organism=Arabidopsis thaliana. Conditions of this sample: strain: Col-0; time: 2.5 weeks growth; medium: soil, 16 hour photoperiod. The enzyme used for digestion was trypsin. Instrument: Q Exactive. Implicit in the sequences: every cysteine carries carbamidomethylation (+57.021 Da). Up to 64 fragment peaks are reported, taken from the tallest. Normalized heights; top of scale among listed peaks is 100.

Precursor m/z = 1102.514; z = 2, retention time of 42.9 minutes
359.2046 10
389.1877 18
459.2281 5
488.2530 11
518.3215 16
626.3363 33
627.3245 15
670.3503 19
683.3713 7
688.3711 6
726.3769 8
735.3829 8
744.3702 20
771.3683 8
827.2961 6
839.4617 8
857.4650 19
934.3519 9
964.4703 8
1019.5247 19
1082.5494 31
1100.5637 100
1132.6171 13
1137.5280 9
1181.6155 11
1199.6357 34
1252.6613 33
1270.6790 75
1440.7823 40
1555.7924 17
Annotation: no assignments
Best candidate: no reliable match
Measured neutral mass: 2203.013 Da